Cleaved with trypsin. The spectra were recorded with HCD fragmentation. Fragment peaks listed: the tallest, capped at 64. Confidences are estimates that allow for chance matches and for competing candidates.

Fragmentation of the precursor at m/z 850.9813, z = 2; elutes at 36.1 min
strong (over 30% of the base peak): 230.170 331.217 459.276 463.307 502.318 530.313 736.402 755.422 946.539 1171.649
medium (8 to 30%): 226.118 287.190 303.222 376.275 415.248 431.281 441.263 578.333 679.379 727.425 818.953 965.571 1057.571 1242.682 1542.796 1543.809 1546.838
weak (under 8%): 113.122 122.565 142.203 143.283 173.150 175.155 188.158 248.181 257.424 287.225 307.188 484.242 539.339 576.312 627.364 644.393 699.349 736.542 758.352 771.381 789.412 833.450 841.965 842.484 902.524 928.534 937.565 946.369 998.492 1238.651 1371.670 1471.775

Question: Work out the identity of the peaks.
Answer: {"376.275": "y1 +K(+229.16)", "463.307": "y2 +S", "578.333": "y3 +D", "679.379": "y4 +T", "736.402": "y5 +G", "946.539": "y7 +PL", "1171.649": "y9 +PQ", "1242.682": "y10 +A", "331.217": "b1 +(+229.16)-T", "459.276": "b2 +Q", "530.313": "b3 +A", "627.364": "b4 +P", "755.422": "b5 +Q", "1238.651": "b10", "928.534": "y7-H2O", "1057.571": "y8-NH3", "441.263": "b2-H2O", "303.222": "a1", "431.281": "a2", "502.318": "a3", "727.425": "a5", "226.118": "int. PQ", "484.242": "int. PLGTD", "230.170": "whole tag"}

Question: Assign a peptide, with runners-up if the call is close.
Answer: (+229.16)-TQAPQPLGTDSK(+229.16) 0.99

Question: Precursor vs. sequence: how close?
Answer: Theoretical m/z = 850.9828, thus error = -1.8 ppm.

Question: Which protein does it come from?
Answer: Microtubule-associated serine/threonine-protein kinase 1 (Mast1, Q9R1L5, Mus musculus), residues 1448 to 1459.

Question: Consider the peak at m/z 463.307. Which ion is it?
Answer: The ion at m/z 463.307 is y2, corresponding to the last 2 residues (SK), charge 1+.

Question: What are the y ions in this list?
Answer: y1, y2, y3, y4, y5, y7, y9 and y10.